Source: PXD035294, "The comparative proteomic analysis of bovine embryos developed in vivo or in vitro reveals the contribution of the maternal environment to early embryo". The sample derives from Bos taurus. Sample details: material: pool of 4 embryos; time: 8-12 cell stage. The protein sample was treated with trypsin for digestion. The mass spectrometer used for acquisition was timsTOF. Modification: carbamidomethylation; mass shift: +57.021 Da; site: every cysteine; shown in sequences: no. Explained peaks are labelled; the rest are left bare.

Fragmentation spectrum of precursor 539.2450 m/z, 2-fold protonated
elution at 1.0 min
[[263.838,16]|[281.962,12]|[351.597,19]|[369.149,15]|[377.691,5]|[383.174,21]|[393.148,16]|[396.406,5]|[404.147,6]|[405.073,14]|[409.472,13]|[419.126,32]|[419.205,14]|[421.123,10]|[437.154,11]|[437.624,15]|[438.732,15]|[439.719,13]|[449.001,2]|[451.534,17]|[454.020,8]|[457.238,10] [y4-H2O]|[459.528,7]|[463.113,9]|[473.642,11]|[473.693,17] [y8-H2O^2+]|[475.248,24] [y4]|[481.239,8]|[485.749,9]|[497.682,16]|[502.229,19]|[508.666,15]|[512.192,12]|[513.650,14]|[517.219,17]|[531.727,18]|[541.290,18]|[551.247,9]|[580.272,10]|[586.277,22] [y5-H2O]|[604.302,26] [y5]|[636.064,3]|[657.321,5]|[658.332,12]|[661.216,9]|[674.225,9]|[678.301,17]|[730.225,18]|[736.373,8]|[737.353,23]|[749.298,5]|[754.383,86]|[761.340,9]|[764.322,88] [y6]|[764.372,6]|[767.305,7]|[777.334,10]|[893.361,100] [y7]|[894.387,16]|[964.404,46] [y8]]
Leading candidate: LAECEEQAK 0.99
Chemical formula: C43H72N12O18S; Precursor mass error: -5.0 ppm; Explained intensity: 32%; Bond coverage: 5 of 8; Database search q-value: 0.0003; Neutral mass: 1076.475 Da